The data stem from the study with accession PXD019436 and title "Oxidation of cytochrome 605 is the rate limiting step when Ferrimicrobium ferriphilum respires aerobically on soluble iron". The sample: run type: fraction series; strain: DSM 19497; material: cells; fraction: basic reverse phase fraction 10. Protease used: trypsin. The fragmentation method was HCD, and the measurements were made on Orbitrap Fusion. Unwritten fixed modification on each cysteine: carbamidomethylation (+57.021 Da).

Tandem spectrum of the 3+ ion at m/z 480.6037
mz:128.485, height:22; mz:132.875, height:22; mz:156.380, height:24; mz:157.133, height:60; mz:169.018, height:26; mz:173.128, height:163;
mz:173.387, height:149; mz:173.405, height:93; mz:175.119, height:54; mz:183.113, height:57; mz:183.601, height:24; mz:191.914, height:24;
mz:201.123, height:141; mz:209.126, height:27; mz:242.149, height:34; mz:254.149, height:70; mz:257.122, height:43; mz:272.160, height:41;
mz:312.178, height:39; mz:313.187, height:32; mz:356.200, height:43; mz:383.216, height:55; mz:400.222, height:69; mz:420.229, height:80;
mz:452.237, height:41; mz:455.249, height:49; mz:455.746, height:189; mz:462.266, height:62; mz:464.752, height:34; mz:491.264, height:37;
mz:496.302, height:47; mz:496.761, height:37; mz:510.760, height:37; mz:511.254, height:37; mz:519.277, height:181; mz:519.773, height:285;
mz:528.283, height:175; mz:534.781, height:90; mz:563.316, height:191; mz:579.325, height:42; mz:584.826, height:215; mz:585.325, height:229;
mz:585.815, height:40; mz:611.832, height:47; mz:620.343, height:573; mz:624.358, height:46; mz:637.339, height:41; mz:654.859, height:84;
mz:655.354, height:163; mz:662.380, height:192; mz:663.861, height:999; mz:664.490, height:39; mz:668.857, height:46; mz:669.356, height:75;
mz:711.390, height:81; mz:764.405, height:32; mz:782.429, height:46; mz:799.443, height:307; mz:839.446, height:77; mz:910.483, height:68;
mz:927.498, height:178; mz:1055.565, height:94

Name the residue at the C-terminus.
R, arginine.

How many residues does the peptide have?
13 residues long.

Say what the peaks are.
y12^2+ = 663.86, y11^2+ = 620.34, y7 = 799.44, y9-NH3^2+ = 519.77, y10^2+ M+1 = 585.33, y10^2+ = 584.83, y6 = 662.38, y5 = 563.32, y8-NH3^2+ = 455.75, y9-H2O^2+ = 519.28, y8 = 927.50, y9^2+ = 528.28, a2 = 173.13, y12-NH3^2+ = 655.35, b2 = 201.12, y9 = 1055.57, y12-H2O^2+ = 654.86, b3-H2O = 254.15, y7^2+ = 400.22, y8-NH3 = 910.48, y4 = 462.27, b2-H2O = 183.11, y1 = 175.12, y8-H2O^2+ = 455.25, y11-NH3^2+ = 611.83, internal QQ = 257.12, b3 = 272.16, internal IQ = 242.15, internal AIQ = 313.19

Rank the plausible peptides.
LSAIQQHVTTSVR (0.99)

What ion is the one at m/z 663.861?
The peak at m/z 663.861 is the ion y12^2+, which here means the last 12 residues (SAIQQHVTTSVR), charge 2+.

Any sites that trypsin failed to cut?
Count: 0.

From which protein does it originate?
Histidine--tRNA ligase (hisS, A0A0D8FTV4), residues 257 to 269.

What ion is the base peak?
What appears at m/z 663.861 is y12^2+, namely the last 12 residues (SAIQQHVTTSVR), charge 2+.